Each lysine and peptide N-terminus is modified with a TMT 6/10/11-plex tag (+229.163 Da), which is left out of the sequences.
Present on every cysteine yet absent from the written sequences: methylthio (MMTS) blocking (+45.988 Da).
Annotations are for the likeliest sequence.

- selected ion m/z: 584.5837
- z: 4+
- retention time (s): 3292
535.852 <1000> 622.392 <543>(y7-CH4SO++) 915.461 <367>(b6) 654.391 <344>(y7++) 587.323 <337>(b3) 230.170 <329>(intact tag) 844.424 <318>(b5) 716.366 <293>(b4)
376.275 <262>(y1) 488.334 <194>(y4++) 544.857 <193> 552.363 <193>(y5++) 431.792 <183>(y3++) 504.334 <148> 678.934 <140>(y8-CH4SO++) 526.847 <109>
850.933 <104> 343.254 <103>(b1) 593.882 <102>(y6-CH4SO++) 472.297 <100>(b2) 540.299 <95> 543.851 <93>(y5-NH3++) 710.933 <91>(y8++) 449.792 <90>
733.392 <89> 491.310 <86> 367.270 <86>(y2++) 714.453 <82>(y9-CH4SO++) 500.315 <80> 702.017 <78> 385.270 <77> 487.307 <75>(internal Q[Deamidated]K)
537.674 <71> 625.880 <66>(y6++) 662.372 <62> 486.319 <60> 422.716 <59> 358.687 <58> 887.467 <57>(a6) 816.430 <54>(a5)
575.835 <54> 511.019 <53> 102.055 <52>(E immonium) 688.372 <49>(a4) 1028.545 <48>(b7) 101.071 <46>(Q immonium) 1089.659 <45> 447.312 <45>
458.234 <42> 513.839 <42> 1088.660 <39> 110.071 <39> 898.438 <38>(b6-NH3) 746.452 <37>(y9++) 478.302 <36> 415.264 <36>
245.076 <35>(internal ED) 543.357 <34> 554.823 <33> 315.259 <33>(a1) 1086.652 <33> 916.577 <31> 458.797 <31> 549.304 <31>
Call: IEDEQALGM[Oxidation]QLQ[Deamidated]KK
Confidence: 98%
Modified residues: oxidation on M9 and deamidation on Q12
Precursor error: -0.7 ppm
Matched intensity: 61%
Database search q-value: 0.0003
Measured neutral mass: 2334.306 Da

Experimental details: The biological source of the sample is Mus musculus. Peptides were generated by digestion with trypsin. Measurements were performed with Orbitrap Fusion Lumos as the instrument.